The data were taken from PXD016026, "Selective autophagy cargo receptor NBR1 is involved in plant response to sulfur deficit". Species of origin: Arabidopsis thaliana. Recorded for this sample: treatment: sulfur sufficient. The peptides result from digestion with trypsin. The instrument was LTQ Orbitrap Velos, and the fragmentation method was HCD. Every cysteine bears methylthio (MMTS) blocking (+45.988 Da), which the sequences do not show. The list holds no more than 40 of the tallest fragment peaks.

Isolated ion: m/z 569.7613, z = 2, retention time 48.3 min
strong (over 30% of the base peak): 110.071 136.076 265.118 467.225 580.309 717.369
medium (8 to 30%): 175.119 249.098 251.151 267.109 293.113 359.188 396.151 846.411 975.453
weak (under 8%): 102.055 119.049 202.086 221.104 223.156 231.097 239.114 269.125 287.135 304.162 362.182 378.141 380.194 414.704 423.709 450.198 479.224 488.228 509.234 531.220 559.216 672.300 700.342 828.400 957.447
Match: YEEHLYER
Conf.: 0.99
Modified residues: none
Elemental formula: C51H71N13O17
Mass error: -0.9 ppm
Cleavages seen: 7 of 7
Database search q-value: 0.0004
Protein's organism: Schistosoma japonicum
Order not shown by the fragments: none
Peak identities:
- imm(Y), 136.076
- y4, 580.309
- imm(H), 110.071
- y3, 467.225
- a2, 265.118
- y5, 717.369
- y6, 846.411
- y1, 175.119
- y5^2, 359.188
- b2, 293.113
- y7, 975.453
- internal EH, 267.109
- internal EH-18, 249.098
- internal HL, 251.151
- internal EEH, 396.151
- y2, 304.162
- imm(E), 102.055
- internal HL-28, 223.156
- internal EHL, 380.194
- internal EEH-18, 378.141
- y7-18^2, 479.224
- y6-18^2, 414.704
- a4, 531.220
- y2-17, 287.135
- y3-17, 450.198
- y6-18, 828.400
- b4, 559.216
- b5, 672.300
- internal EH-28, 239.114
- y7-18, 957.447
- internal EHL-18, 362.182
- y6^2, 423.709
- y5-17, 700.342
- internal EEHL, 509.234
- y7^2, 488.228